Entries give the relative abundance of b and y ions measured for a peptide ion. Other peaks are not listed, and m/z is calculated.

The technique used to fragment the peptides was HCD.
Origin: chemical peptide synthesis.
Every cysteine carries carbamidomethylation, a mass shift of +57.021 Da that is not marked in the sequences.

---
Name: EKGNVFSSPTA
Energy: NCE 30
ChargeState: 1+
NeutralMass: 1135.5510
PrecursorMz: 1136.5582
m_z: [288.155, 375.187, 429.209, 528.278, 675.346, 762.378, 849.410]
i: [73, 21, 35, 31, 26, 23, 100]
ann: ["y(3)", "y(4)", "b(4)", "b(5)", "b(6)", "b(7)", "b(8)"]

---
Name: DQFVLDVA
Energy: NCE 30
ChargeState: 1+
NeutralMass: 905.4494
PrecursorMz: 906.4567
m_z: [189.123, 244.093, 391.161, 490.230, 603.314, 718.341, 817.409]
i: [3, 86, 100, 34, 6, 7, 3]
ann: ["y(2)", "b(2)", "b(3)", "b(4)", "b(5)", "b(6)", "b(7)"]

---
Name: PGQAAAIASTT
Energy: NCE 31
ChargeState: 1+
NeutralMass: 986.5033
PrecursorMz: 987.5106
m_z: [155.081, 283.140, 354.177, 425.214, 492.266, 496.251, 609.336, 680.373, 767.405, 833.436, 868.452]
i: [2, 58, 50, 46, 2, 100, 43, 25, 8, 2, 2]
ann: ["b(2)", "b(3)", "b(4)", "b(5)", "y(5)", "b(6)", "b(7)", "b(8)", "b(9)", "y(9)", "b(10)"]

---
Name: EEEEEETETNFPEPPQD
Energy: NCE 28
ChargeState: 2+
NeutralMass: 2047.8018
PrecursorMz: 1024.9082
m_z: [259.092, 359.156, 388.135, 456.209, 517.178, 682.304, 775.263, 829.373, 876.310, 1005.353, 1044.463, 1106.401, 1220.444, 1367.512]
i: [4, 10, 3, 100, 2, 15, 2, 9, 4, 3, 2, 2, 3, 6]
ann: ["b(2)", "y(3)", "b(3)", "y(4)", "b(4)", "y(6)", "b(6)", "y(7)", "b(7)", "b(8)", "y(9)", "b(9)", "b(10)", "b(11)"]